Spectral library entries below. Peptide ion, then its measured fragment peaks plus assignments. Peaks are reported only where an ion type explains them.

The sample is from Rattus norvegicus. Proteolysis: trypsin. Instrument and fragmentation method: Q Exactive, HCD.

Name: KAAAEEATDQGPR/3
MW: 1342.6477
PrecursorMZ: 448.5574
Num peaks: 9
158.09 42 y1-NH3
175.12 100 y1
183.11 7 b2-NH3
200.14 6 b2
329.19 9 y3
457.25 7 y4
572.27 7 y5
600.30 6 b6
673.32 10 y6
Confidence: 99%

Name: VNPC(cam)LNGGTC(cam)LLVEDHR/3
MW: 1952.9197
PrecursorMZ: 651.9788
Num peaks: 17
175.12 56 y1
186.12 12 a2
197.09 20 b2-NH3
214.12 37 b2
312.18 100 y2
371.17 11 PC(cam)L internal
427.20 16 y3
485.22 15 NPC(cam)L internal
556.25 49 y4
655.31 74 y5
768.40 50 y6
864.44 23 y7-NH3
870.91 27 y15++
881.48 20 y7
1041.51 11 y8
1256.60 16 y11
1370.63 18 y12
Confidence: 99%